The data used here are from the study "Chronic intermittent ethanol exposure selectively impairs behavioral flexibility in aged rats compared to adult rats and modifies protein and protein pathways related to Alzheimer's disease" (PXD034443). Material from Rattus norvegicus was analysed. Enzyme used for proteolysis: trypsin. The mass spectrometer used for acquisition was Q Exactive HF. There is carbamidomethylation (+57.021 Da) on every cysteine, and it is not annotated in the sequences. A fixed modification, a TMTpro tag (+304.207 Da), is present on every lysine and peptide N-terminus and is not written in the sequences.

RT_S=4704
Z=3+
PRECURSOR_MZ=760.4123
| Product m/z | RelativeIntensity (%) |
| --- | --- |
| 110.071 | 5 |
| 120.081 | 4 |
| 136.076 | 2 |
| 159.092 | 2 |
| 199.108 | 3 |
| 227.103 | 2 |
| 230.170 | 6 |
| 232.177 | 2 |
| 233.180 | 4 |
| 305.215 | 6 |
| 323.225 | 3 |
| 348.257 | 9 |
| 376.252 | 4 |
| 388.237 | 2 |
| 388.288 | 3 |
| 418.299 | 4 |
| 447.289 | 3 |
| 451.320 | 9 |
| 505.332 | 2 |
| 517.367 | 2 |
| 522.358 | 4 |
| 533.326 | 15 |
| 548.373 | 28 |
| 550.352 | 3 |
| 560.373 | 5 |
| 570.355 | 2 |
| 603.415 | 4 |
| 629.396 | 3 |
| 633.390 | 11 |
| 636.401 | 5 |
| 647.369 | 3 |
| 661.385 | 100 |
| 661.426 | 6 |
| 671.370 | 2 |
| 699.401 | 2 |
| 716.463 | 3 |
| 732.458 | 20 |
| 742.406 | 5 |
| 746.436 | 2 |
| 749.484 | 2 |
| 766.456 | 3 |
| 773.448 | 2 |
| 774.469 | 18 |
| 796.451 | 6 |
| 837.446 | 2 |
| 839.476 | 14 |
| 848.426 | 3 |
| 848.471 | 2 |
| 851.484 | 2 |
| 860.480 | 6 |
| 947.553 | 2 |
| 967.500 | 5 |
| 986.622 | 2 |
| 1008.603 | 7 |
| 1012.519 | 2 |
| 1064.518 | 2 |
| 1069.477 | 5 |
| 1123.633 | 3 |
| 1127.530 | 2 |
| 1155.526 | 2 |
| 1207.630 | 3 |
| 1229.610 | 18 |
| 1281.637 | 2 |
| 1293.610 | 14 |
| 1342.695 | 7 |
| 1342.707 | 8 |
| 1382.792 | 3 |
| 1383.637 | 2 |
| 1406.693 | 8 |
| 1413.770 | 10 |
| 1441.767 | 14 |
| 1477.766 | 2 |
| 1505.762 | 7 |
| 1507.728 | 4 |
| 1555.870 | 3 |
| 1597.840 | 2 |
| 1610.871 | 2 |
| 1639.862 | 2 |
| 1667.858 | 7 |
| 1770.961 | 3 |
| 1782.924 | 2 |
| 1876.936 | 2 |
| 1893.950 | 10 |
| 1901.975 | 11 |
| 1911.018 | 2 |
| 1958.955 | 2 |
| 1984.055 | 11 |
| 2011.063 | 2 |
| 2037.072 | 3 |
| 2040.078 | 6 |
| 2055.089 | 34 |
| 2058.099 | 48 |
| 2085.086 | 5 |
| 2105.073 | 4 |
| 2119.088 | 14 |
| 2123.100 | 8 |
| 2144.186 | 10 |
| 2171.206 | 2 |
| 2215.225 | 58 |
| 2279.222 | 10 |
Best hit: GM[Oxidation]NTLVGYDLVPEPK and a sodium ion in place of a proton (+21.982 Da), position not fixed by the fragments (prob. 40%)
Neutral mass: 2278.215 Da
Fragment annotation: [(548.373, "y2"), (774.469, "y4"), (1229.610, "b9-CH4SO"), (1441.767, "b11-CH4SO"), (1293.610, "b9"), (2279.222, "precursor"), (451.320, "y1"), (1406.693, "b10"), (1342.695, "b10-CH4SO"), (1505.762, "b11"), (1667.858, "b13-CH4SO"), (305.215, "cleaved tag"), (1555.870, "y11"), (1770.961, "y13"), (1123.633, "y7"), (136.076, "immonium Y"), (773.448, "b5-CH4SO"), (986.622, "y6"), (837.446, "b5"), (1477.766, "a11")]